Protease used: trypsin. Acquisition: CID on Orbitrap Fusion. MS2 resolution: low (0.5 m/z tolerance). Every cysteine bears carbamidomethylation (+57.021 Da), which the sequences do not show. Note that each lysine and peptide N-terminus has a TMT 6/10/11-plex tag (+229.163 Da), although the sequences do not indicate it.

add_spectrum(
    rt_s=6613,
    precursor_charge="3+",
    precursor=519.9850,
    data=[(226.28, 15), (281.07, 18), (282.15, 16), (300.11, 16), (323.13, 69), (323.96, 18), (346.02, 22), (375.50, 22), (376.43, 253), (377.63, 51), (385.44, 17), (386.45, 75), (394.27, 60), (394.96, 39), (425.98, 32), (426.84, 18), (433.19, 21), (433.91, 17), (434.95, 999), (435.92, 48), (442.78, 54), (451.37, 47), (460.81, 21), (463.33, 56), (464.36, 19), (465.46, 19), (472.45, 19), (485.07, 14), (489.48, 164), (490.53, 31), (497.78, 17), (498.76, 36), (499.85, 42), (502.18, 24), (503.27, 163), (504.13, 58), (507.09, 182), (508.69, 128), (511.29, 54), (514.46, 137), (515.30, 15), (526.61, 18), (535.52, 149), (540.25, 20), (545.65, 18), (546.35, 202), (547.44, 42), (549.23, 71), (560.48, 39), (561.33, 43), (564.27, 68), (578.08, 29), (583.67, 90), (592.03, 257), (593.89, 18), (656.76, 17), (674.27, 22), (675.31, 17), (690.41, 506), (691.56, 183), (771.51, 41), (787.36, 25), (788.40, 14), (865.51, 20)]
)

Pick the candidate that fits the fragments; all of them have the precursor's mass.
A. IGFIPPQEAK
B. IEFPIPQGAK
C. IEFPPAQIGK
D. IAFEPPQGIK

D - IAFEPPQGIK. How many b and y ions does each candidate match? 2 for A, 3 for B, 5 for C and 10 for D.

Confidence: high, 99%
Fragment annotation: [(376.43, "y1"), (394.27, "b5(2+)"), (434.95, "y6(2+)"), (442.78, "b6(2+)"), (489.48, "y2"), (490.53, "y2+i"), (507.09, "b7(2+)"), (514.46, "prec-H2O(3+)"), (535.52, "b8(2+)"), (546.35, "y3"), (547.44, "y3+i"), (561.33, "b3"), (592.03, "b9(2+)"), (690.41, "b4"), (691.56, "b4+i"), (771.51, "y5"), (787.36, "b5"), (788.40, "b5+i")]